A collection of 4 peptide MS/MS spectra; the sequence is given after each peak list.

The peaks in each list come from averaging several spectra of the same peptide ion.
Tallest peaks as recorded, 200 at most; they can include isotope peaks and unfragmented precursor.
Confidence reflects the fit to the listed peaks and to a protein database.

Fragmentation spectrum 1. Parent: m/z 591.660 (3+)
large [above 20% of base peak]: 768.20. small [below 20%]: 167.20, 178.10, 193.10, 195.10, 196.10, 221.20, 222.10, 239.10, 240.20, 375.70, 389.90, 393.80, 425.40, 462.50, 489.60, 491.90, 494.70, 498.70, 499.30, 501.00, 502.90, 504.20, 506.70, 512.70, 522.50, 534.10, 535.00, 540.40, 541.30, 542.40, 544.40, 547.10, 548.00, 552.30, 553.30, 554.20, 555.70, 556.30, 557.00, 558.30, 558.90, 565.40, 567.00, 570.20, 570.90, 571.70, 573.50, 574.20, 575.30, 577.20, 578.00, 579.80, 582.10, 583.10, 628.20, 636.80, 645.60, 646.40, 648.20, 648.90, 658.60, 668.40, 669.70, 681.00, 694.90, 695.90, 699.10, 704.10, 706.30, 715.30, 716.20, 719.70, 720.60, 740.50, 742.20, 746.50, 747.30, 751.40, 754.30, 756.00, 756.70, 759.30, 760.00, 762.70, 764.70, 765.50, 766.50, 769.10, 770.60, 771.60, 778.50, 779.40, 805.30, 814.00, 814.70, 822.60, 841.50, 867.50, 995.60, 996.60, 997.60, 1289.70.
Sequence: THPGNRDPETPIIVVK 90%
PTMs: none
Marked peaks:
768.20: y14++
239.10: b2

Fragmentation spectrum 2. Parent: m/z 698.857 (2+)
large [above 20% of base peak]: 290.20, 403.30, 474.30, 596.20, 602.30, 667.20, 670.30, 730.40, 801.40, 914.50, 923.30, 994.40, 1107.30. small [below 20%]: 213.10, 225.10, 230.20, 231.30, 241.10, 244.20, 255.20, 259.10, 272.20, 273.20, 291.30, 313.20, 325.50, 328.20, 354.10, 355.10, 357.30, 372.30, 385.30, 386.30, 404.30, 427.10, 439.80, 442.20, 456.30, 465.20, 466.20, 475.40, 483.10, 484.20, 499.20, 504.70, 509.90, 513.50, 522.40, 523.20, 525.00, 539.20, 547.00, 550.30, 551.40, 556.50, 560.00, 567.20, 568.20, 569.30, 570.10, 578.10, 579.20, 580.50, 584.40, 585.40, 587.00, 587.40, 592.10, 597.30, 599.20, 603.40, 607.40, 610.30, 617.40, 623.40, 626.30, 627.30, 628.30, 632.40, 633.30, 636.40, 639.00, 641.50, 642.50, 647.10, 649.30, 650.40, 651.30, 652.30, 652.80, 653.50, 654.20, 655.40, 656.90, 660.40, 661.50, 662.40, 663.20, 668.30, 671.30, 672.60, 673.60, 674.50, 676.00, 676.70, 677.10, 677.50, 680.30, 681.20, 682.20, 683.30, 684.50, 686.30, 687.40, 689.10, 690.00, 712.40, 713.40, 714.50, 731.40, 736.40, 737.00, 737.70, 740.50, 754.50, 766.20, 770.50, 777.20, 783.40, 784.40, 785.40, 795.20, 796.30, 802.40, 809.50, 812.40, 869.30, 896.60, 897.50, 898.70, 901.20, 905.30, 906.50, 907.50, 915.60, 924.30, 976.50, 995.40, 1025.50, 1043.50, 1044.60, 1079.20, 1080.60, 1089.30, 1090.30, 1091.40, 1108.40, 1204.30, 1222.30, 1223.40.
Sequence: Q(-17.03)LEELAQQAIDR 99%
PTMs: cyclisation to pyroglutamate on Q1 | Species: Rattus norvegicus
Marked peaks:
290.20: y2
403.30: y3
474.30: y4
602.30: y5
730.40: y6
801.40: y7
914.50: y8
1043.50: y9
522.40: y9++
354.10: b3
483.10: b4
596.20: b5
667.20: b6
795.20: b7
923.30: b8
994.40: b9
1107.30: b10
1222.30: b11
783.40: y7-H2O
649.30: b6-H2O
777.20: b7-H2O
905.30: b8-H2O
568.20: a5
690.00: prec-H2O++
355.10: b3 iso1
404.30: y3 iso1
475.40: y4 iso1
484.20: b4 iso1
597.30: b5 iso1
603.40: y5 iso1
650.40: b6-H2O iso1
668.30: b6 iso1
731.40: y6 iso1
796.30: b7 iso1
802.40: y7 iso1
915.60: y8 iso1
924.30: b8 iso1
995.40: b9 iso1
1044.60: y9 iso1
1108.40: b10 iso1
1223.40: b11 iso1

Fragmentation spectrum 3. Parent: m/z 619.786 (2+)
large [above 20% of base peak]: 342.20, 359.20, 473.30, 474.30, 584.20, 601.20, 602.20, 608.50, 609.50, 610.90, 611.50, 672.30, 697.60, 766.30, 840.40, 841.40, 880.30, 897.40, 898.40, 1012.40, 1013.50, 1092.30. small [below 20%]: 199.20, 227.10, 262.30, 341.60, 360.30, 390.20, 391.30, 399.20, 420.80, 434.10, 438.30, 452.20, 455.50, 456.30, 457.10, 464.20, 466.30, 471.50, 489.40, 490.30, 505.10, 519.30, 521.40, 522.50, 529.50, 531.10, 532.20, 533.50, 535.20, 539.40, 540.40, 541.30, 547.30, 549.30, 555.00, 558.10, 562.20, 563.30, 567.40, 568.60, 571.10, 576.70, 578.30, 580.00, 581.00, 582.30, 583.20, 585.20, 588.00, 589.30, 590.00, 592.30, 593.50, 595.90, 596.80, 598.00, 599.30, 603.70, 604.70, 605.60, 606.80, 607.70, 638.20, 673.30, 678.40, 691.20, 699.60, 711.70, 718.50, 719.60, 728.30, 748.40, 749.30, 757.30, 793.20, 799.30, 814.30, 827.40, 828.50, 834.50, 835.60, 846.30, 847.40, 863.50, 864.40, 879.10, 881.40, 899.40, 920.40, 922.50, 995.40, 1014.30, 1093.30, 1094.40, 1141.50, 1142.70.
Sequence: PEDGPAAQNPDK 99%
PTMs: none | Species: Rattus norvegicus
Marked peaks:
359.20: y3
473.30: y4
601.20: y5
672.30: y6
840.40: y8
897.40: y9
1012.40: y10
1141.50: y11
227.10: b2
342.20: b3
399.20: b4
638.20: b7
766.30: b8
880.30: b9
1092.30: b11
584.20: y5-NH3
995.40: y10-NH3
749.30: b8-NH3
610.90: prec-H2O++
360.30: y3 iso1
585.20: y5-NH3 iso1
673.30: y6 iso1
841.40: y8 iso1
881.40: b9 iso1
898.40: y9 iso1
1013.50: y10 iso1
1093.30: b11 iso1
1142.70: y11 iso1

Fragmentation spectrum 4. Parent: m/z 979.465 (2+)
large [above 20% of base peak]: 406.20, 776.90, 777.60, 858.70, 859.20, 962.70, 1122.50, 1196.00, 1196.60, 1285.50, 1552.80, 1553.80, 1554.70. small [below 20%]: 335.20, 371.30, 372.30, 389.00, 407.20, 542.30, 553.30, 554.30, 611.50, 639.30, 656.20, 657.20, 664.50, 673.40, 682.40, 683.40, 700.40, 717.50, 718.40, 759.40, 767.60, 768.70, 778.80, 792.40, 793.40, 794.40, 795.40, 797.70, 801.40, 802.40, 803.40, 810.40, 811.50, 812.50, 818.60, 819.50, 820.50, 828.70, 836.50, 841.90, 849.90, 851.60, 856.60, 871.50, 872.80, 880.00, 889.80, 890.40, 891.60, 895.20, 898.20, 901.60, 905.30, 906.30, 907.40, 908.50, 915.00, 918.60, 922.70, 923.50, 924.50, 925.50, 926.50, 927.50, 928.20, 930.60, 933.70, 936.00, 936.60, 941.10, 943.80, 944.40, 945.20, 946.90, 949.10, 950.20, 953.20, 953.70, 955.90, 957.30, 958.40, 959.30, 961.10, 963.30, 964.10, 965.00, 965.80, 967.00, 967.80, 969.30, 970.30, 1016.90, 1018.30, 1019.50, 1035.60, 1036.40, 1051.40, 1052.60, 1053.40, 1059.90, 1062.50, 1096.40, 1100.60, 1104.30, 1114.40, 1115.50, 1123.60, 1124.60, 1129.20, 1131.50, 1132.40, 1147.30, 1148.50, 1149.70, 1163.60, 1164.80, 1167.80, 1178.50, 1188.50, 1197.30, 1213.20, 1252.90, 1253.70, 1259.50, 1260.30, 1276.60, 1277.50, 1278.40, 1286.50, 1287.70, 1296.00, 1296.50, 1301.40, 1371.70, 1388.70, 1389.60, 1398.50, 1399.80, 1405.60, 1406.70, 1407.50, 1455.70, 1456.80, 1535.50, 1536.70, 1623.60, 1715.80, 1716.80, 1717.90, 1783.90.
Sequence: NQYPGLYAQLQEFAC(+57.02)R 99%
PTMs: carbamidomethylation on C15 | Species: Rattus norvegicus
Marked peaks:
335.20: y2
553.30: y4
682.40: y5
810.40: y6
923.50: y7
1051.40: y8
1122.50: y9
1285.50: y10
1455.70: y12
1552.80: y13
776.90: y13++
1715.80: y14
858.70: y14++
673.40: b6
836.50: b7
907.40: b8
1035.60: b9
1148.50: b10
1276.60: b11
1783.90: b15
792.40: y6-H2O
542.30: b5-H2O
819.50: b7-NH3
890.40: b8-NH3
1388.70: b12-NH3
406.20: y3 or b3
554.30: y4 iso1
683.40: y5 iso1
811.50: y6 iso1
820.50: b7-NH3 iso1
891.60: b8-NH3 iso1
908.50: b8 iso1
924.50: y7 iso1
1036.40: b9 iso1
1052.60: y8 iso1
1123.60: y9 iso1
1149.70: b10 iso1
1286.50: y10 iso1
1389.60: b12-NH3 iso1
1456.80: y12 iso1
1553.80: y13 iso1
1716.80: y14 iso1

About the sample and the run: The sample analysed here came from Rattus norvegicus. Fragmentation used: CID. Low-resolution MS/MS; allow 0.5 m/z on fragment masses.